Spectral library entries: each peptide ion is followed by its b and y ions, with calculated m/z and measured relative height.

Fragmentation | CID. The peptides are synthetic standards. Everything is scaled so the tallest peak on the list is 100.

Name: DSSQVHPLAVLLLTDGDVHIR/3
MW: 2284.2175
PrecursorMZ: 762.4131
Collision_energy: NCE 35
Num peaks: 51
262.669 1 y4^2
288.203 7 y2
290.098 1 b3
348.693 10 y6^2
376.172 1 b7^2
406.206 4 y7^2
418.157 3 b4
425.262 16 y3
432.714 1 b8^2
456.730 8 y8^2
468.233 2 b9^2
513.272 14 y9^2
517.225 16 b5
524.330 21 y4
569.814 7 y10^2
574.309 51 b11^2
626.356 12 y11^2
630.851 31 b12^2
639.357 12 y5
654.284 18 b6
675.891 10 y12^2
687.393 29 b13^2
696.379 50 y6
737.917 27 b14^2
751.337 16 b7
767.951 3 y14^2
795.430 5 b15^2
811.406 55 y7
816.478 17 y15^2
823.941 8 b16^2
864.421 4 b8
881.455 8 b17^2
885.007 74 y16^2
912.453 100 y8
930.989 7 b18^2
934.541 33 y17^2
935.458 16 b9
998.571 10 y18^2
999.518 26 b19^2
1025.537 39 y9
1034.526 32 b10
1042.087 6 y19^2
1056.060 15 b20^2
1085.603 1 y20^2
1138.621 12 y10
1147.611 41 b11
1251.706 3 y11
1260.695 26 b12
1350.774 1 y12
1373.779 5 b13
1589.853 3 b15

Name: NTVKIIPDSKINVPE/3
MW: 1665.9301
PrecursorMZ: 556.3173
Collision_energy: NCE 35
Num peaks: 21
216.098 4 b2
245.113 67 y2
315.166 3 b3
335.218 3 b6^2
344.182 4 y3
393.721 3 y7^2
443.261 3 b4
499.761 33 y9^2
605.364 4 b11^2
662.385 7 b12^2
669.429 65 b6
676.893 4 y12^2
699.404 1 y6
711.919 100 b13^2
726.427 17 y13^2
760.446 1 b14^2
786.436 3 y7
881.509 3 b8
901.463 3 y8
968.541 3 b9
998.515 4 y9

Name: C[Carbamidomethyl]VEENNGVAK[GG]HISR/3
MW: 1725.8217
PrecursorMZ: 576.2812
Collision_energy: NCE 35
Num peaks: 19
260.106 6 b2
262.151 2 y2
375.235 2 y3
377.720 2 y5^2
389.149 3 b3
413.238 4 y6^2
462.772 1 y7^2
491.283 4 y8^2
512.294 6 y4
518.192 2 b4
548.305 5 y9^2
605.326 8 y10^2
669.847 12 y11^2
734.369 100 y12^2
746.277 1 b6
754.432 2 y5
783.903 2 y13^2
803.299 1 b7
825.469 5 y6

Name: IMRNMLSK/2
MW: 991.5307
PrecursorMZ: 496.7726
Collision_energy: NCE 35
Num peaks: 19
147.113 7 y1
234.145 33 y2
245.132 5 b2
296.660 1 y5^2
323.662 2 b5^2
347.229 7 y3
374.710 3 y6^2
380.204 1 b6^2
401.233 7 b3
423.720 5 b7^2
440.231 16 y7^2
478.269 24 y4
515.276 4 b4
592.312 4 y5
646.316 21 b5
748.413 37 y6
759.400 100 b6
846.432 62 b7
879.454 4 y7

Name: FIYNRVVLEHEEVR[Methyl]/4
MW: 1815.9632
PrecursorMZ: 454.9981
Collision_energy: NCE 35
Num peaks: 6
261.160 4 b2
342.177 1 y5^2
465.256 2 y11^3
512.775 1 y8^2
519.611 100 y12^3
557.306 9 y13^3

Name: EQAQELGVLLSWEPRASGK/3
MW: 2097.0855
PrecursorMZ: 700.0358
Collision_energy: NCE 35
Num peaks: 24
258.108 4 b2
308.182 2 y6^2
329.146 3 b3
372.704 4 y7^2
465.743 3 y8^2
509.259 15 y9^2
565.801 16 y10^2
586.247 3 b5
615.357 14 y6
622.343 38 y11^2
671.878 16 y12^2
744.400 4 y7
756.930 75 y14^2
821.452 100 y15^2
855.421 1 b8
868.952 2 b15^2
885.481 41 y16^2
904.471 2 b16^2
920.999 64 y17^2
930.479 7 y8
968.505 1 b9
985.029 1 y18^2
1017.511 6 y9
1130.595 2 y10

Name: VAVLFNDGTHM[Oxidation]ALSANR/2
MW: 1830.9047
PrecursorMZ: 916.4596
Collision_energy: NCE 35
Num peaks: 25
383.265 12 b4
447.231 53 y4
530.334 12 b5
560.315 29 y5
631.352 35 y6
651.796 12 y12^2
693.348 18 b13^2
725.331 35 y13^2
759.404 41 b7
778.388 41 y7
781.873 47 y14^2
831.407 41 y15^2
866.925 24 y16^2
1016.494 12 y9
1054.532 29 b10
1073.516 100 y10
1188.543 35 y11
1201.567 24 b11
1272.604 18 b12
1302.586 47 y12
1385.688 65 b13
1449.654 29 y13
1472.720 6 b14
1562.738 6 y14
1657.800 12 b16

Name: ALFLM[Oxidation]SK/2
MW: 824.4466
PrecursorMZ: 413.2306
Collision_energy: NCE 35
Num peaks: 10
185.128 26 b2
234.145 2 y2
321.170 12 y5^2
332.197 7 b3
377.712 3 y6^2
381.180 6 y3
445.281 2 b4
494.264 16 y4
592.316 2 b5
641.333 100 y5